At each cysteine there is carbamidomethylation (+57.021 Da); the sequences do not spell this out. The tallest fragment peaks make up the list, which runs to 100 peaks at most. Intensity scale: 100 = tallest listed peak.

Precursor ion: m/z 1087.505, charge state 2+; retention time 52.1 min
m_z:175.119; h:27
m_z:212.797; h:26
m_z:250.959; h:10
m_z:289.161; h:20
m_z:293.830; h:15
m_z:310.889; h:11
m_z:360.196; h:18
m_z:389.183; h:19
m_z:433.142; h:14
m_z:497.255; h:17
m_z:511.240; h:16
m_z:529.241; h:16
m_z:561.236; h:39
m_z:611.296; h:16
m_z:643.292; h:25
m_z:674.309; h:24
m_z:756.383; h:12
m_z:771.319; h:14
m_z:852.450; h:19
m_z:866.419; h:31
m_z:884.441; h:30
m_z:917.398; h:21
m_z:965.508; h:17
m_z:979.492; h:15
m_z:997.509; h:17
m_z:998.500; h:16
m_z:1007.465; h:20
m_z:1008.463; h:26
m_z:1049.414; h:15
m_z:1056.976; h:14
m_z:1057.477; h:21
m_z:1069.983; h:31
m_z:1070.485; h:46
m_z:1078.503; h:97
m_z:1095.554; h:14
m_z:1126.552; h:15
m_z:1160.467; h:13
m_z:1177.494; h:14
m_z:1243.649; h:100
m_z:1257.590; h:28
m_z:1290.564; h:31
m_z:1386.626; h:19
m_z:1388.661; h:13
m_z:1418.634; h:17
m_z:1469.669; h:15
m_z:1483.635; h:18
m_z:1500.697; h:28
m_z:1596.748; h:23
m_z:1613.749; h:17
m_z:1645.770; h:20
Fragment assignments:
y1	175.119
y2	289.161
y4	529.241
y5	643.292
y6	756.383
y7	884.441
y8	997.509
y9	1126.552
y10	1257.590
y11	1386.626
y12	1500.697
y13	1613.749
b3	389.183
b5	561.236
b6	674.309
b8	917.398
b10	1177.494
b11	1290.564
b12	1418.634
b14	1645.770
y4-H2O	511.240
y7-H2O	866.419
y8-H2O	979.492
y12-NH3	1483.635
y13-NH3	1596.748
b7-NH3	771.319
b10-NH3	1160.467
precursor-H2O++	1078.503
Interpretation: KMEGDLNEMEIQLNH[Oxidation]SNR
Assignment confidence: 0.99
Elemental formula: C87H144N28O33S2; Monoisotopic mass: 2172.9892 Da; Matched intensity: 57%; Observed mass: 2172.995 Da; Order not fixed by the main ion series: K1-E3, G4-D5, H15-S16

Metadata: The material is from Mus musculus. The proteins had been digested by trypsin. The instrument was Q Exactive HF, and the fragmentation method was HCD.